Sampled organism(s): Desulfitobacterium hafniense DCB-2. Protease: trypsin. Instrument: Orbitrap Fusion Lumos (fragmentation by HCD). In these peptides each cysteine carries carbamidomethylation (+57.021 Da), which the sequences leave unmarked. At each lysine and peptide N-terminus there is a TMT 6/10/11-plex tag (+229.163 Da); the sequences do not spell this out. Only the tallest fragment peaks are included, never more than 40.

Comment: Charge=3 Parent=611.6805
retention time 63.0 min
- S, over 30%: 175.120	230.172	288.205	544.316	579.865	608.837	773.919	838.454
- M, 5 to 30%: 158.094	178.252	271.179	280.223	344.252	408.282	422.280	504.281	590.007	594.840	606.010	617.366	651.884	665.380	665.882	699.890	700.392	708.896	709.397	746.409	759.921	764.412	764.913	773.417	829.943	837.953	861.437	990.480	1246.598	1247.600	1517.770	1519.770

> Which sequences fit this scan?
{"KQQEDEISEIR": "near certain"}

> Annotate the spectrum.
175.120 y_1; 288.205 y_2; 504.281 y_4; 617.366 y_5; 746.409 y_6; 861.437 y_7; 990.480 y_8; 1246.598 y_10; 422.280 b_3^2; 544.316 b_5^2; 608.837 b_6^2; 665.380 b_7^2; 708.896 b_8^2; 773.417 b_9^2; 158.094 y_1-NH3; 271.179 y_2-NH3; 699.890 b_8-H2O^2; 764.412 b_9-H2O^2; 606.010 precursor-NH3^3; 230.172 whole tag; 665.882 b_7^2 isotope; 700.392 b_8-H2O^2 isotope; 709.397 b_8^2 isotope; 773.919 b_9^2 isotope; 1247.600 y_10 isotope

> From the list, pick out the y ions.
y1, y2, y4, y5, y6, y7, y8 and y10.

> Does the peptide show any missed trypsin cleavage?
1, on the C-terminal side of K1.

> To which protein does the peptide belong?
Peptide chain release factor 2 (prfB, B8FYY9), residues 300 to 310.